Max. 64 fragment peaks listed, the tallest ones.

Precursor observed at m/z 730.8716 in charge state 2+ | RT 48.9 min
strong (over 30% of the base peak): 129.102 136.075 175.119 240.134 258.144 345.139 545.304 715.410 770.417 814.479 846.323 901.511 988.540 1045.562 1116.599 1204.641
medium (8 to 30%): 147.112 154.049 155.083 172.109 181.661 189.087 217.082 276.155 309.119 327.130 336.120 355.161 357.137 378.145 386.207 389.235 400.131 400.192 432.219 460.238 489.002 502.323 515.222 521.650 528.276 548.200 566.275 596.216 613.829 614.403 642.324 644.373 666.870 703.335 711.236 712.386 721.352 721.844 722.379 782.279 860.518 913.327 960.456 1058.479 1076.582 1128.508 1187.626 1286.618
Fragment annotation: 175.119 -> y1 +R | 432.219 -> y3 +QE | 545.304 -> y4 +I | 644.373 -> y5 +V | 715.410 -> y6 +A | 814.479 -> y7 +V | 901.511 -> y8 +S | 988.540 -> y9 +S | 1045.562 -> y10 +G | 1116.599 -> y11 +A | 217.082 -> b2 +SE | 345.139 -> b3 +Q | 1286.618 -> b13 | 528.276 -> y4-17 | 613.829 -> y12-18(2+) | 327.130 -> b3-18 | 189.087 -> a2
Plausible peptides:
1) SEQAGSSVAVIQER (very high)
Mass error: +1.3 ppm; Intensity explained: 43%; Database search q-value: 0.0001; Source protein: Uncharacterized protein Rv0025 (Rv0025, P9WMA1); Taxon: Mycobacterium tuberculosis; Stretches of unproven order: S1-E2, Q12-E13
Probable second peptide in the scan: EKQDTTSAVLLEK, 2+, precursor 731.39. Ions: 147.112 -> y1 | 258.144 -> b2 | 276.155 -> y2 | 502.323 -> y4 | 960.456 -> b9 | 1076.582 -> y10 | 1204.641 -> y11

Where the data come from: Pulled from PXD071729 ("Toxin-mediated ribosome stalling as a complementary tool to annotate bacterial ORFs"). organism=Mycobacterium tuberculosis H37Rv. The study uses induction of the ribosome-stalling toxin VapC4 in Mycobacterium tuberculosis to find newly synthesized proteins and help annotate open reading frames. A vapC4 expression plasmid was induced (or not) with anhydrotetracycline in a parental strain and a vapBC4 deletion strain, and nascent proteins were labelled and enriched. The enzyme used for digestion was trypsin. Acquisition was done on Orbitrap Eclipse.